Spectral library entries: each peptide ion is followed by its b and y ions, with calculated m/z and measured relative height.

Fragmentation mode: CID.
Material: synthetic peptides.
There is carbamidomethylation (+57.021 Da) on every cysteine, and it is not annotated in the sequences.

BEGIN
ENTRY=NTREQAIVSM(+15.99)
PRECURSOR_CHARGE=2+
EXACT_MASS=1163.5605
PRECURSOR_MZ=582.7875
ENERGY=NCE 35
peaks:
166.053 ... 4 (y1)
253.085 ... 63 (y2)
352.154 ... 61 (y3)
372.199 ... 2 (b3)
456.749 ... 2 (b8^2)
465.238 ... 11 (y4)
500.265 ... 5 (b9^2)
501.242 ... 3 (b4)
536.275 ... 8 (y5)
629.300 ... 10 (b5)
664.333 ... 2 (y6)
700.337 ... 14 (b6)
793.376 ... 2 (y7)
813.421 ... 98 (b7)
912.490 ... 100 (b8)
949.477 ... 2 (y8)
999.522 ... 19 (b9)
END

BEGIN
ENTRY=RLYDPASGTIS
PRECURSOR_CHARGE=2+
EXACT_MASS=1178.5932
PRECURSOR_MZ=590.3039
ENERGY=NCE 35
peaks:
219.134 ... 8 (y2)
464.235 ... 8 (y5)
481.241 ... 33 (b9^2)
537.783 ... 100 (b10^2)
548.283 ... 12 (b4)
632.325 ... 8 (y7)
716.373 ... 17 (b6)
803.405 ... 8 (b7)
961.474 ... 33 (b9)
END

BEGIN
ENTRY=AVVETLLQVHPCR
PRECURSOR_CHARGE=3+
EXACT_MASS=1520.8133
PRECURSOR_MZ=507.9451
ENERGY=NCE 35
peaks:
171.113 ... 6 (b2)
270.181 ... 3 (b3)
335.150 ... 2 (y2)
399.224 ... 8 (b4)
432.202 ... 2 (y3)
455.240 ... 10 (y7^2)
500.271 ... 2 (b5)
562.306 ... 12 (y9^2)
613.356 ... 3 (b6)
626.827 ... 35 (y10^2)
668.330 ... 2 (y5)
676.361 ... 100 (y11^2)
726.440 ... 2 (b7)
END

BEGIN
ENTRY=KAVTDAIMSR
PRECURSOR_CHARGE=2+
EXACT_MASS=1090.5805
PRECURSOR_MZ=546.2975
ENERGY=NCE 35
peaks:
175.119 ... 5 (y1)
200.139 ... 8 (b2)
262.151 ... 5 (y2)
289.160 ... 1 (y5^2)
299.208 ... 11 (b3)
393.191 ... 16 (y3)
397.197 ... 2 (y7^2)
400.255 ... 9 (b4)
482.250 ... 2 (y9^2)
506.276 ... 16 (y4)
515.282 ... 27 (b5)
577.313 ... 52 (y5)
586.320 ... 4 (b6)
692.340 ... 36 (y6)
699.404 ... 10 (b7)
793.387 ... 81 (y7)
830.444 ... 6 (b8)
892.456 ... 83 (y8)
917.476 ... 5 (b9)
963.493 ... 100 (y9)
END

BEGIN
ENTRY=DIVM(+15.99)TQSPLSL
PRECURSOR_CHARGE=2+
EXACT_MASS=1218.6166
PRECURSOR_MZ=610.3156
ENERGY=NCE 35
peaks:
219.134 ... 10 (y2)
229.118 ... 7 (b2)
328.187 ... 11 (b3)
332.218 ... 7 (y3)
429.271 ... 27 (y4)
475.222 ... 30 (b4)
516.303 ... 100 (y5)
576.270 ... 17 (b5)
644.361 ... 7 (y6)
704.328 ... 64 (b6)
745.409 ... 29 (y7)
791.360 ... 22 (b7)
892.444 ... 31 (y8)
991.513 ... 3 (y9)
1001.497 ... 24 (b9)
1088.529 ... 4 (b10)
1104.597 ... 5 (y10)
END

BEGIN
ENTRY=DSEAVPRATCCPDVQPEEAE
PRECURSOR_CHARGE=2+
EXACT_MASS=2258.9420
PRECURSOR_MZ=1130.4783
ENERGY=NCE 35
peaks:
403.146 ... 4 (b4)
502.214 ... 7 (b5)
574.235 ... 69 (y5)
702.294 ... 20 (y6)
755.368 ... 4 (b7)
801.362 ... 3 (y7)
826.405 ... 6 (b8)
843.864 ... 5 (b15^2)
879.875 ... 90 (y15^2)
916.389 ... 1 (y8)
927.453 ... 10 (b9)
929.409 ... 13 (y16^2)
956.912 ... 8 (b17^2)
964.927 ... 6 (y17^2)
1013.442 ... 32 (y9)
1021.433 ... 23 (b18^2)
1029.449 ... 3 (y18^2)
1056.952 ... 55 (b19^2)
1072.965 ... 16 (y19^2)
1087.484 ... 21 (b10)
1173.473 ... 20 (y10)
1247.514 ... 31 (b11)
1333.504 ... 9 (y11)
1434.551 ... 5 (y12)
1459.594 ... 7 (b13)
1505.588 ... 4 (y13)
1558.662 ... 60 (b14)
1661.689 ... 2 (y14)
1686.721 ... 100 (b15)
1758.742 ... 45 (y15)
END

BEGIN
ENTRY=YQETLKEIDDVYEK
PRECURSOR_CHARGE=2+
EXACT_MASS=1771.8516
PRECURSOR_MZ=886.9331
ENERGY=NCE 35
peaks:
276.155 ... 8 (y2)
292.129 ... 17 (b2)
421.172 ... 14 (b3)
439.219 ... 33 (y3)
441.216 ... 1 (y7^2)
505.737 ... 4 (y8^2)
522.219 ... 8 (b4)
538.287 ... 58 (y4)
569.785 ... 4 (y9^2)
618.293 ... 13 (b10^2)
626.327 ... 2 (y10^2)
635.304 ... 17 (b5)
653.314 ... 100 (y5)
667.827 ... 2 (b11^2)
676.851 ... 8 (y11^2)
741.372 ... 36 (y12^2)
763.398 ... 5 (b6)
768.341 ... 30 (y6)
805.401 ... 7 (y13^2)
813.880 ... 5 (b13^2)
881.425 ... 3 (y7)
892.441 ... 9 (b7)
1005.525 ... 19 (b8)
1010.468 ... 82 (y8)
1120.552 ... 71 (b9)
1138.563 ... 88 (y9)
1235.579 ... 51 (b10)
1251.647 ... 24 (y10)
1334.647 ... 29 (b11)
1352.694 ... 30 (y11)
1481.737 ... 25 (y12)
1497.711 ... 14 (b12)
1609.796 ... 3 (y13)
1626.753 ... 17 (b13)
END

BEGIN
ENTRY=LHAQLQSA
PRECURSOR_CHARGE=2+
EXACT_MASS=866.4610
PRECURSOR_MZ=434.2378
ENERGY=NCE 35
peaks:
177.087 ... 46 (y2)
251.150 ... 4 (b2)
305.146 ... 11 (y3)
322.187 ... 4 (b3)
346.198 ... 11 (b6^2)
377.696 ... 5 (y7^2)
389.714 ... 81 (b7^2)
418.230 ... 11 (y4)
450.246 ... 14 (b4)
546.288 ... 2 (y5)
563.330 ... 22 (b5)
617.325 ... 3 (y6)
691.389 ... 100 (b6)
754.384 ... 1 (y7)
778.421 ... 4 (b7)
END

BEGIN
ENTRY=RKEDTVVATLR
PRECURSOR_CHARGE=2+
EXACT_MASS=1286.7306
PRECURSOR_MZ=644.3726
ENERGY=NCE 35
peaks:
285.203 ... 7 (b2)
288.203 ... 2 (y2)
389.251 ... 2 (y3)
414.246 ... 7 (b3)
414.732 ... 2 (b7^2)
460.288 ... 4 (y4)
500.775 ... 2 (b9^2)
529.273 ... 87 (b4)
557.317 ... 3 (b10^2)
559.356 ... 3 (y5)
566.322 ... 7 (y10^2)
630.321 ... 2 (b5)
658.425 ... 3 (y6)
729.389 ... 4 (b6)
759.472 ... 100 (y7)
828.457 ... 9 (b7)
874.499 ... 20 (y8)
899.495 ... 8 (b8)
1000.542 ... 4 (b9)
1003.542 ... 11 (y9)
1113.626 ... 13 (b10)
1131.637 ... 13 (y10)
END

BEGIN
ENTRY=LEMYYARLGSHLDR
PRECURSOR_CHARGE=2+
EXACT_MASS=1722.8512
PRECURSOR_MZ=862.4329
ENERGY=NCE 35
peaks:
290.146 ... 1 (y2)
374.174 ... 3 (b3)
403.230 ... 1 (y3)
477.267 ... 1 (y8^2)
512.786 ... 1 (y9^2)
537.238 ... 2 (b4)
540.289 ... 5 (y4)
594.318 ... 3 (y10^2)
627.321 ... 3 (y5)
661.322 ... 3 (b11^2)
675.849 ... 2 (y11^2)
684.342 ... 13 (y6)
717.864 ... 2 (b12^2)
741.370 ... 100 (y12^2)
771.338 ... 2 (b6)
775.377 ... 6 (b13^2)
797.426 ... 18 (y7)
805.891 ... 3 (y13^2)
927.439 ... 10 (b7)
1040.523 ... 3 (b8)
1097.545 ... 4 (b9)
1184.577 ... 4 (b10)
1321.636 ... 4 (b11)
1434.720 ... 2 (b12)
1549.747 ... 64 (b13)
END

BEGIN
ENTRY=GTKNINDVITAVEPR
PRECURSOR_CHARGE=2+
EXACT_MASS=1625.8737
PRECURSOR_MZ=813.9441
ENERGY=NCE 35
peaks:
272.172 ... 46 (y2)
287.171 ... 1 (b3)
401.214 ... 37 (y3)
478.264 ... 2 (b9^2)
500.283 ... 15 (y4)
514.298 ... 21 (b5)
557.299 ... 2 (y10^2)
571.320 ... 29 (y5)
613.841 ... 2 (y11^2)
628.341 ... 8 (b6)
670.862 ... 3 (y12^2)
672.367 ... 75 (y6)
678.362 ... 2 (b13^2)
726.888 ... 5 (b14^2)
734.910 ... 54 (y13^2)
743.368 ... 33 (b7)
785.452 ... 63 (y7)
842.437 ... 16 (b8)
884.520 ... 60 (y8)
955.521 ... 29 (b9)
999.547 ... 30 (y9)
1056.568 ... 12 (b10)
1113.590 ... 100 (y10)
1127.605 ... 10 (b11)
1226.674 ... 83 (y11)
1340.717 ... 49 (y12)
1355.717 ... 45 (b13)
1452.769 ... 1 (b14)
1468.812 ... 1 (y13)
END

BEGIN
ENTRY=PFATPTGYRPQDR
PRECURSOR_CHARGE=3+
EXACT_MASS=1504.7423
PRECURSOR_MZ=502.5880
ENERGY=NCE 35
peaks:
175.119 ... 2 (y1)
245.128 ... 9 (b2)
316.166 ... 3 (b3)
417.213 ... 11 (b4)
418.204 ... 2 (y3)
496.749 ... 22 (y8^2)
515.257 ... 1 (y4)
545.275 ... 25 (y9^2)
595.799 ... 19 (y10^2)
615.314 ... 1 (b6)
631.318 ... 100 (y11^2)
666.323 ... 5 (b12^2)
704.852 ... 42 (y12^2)
END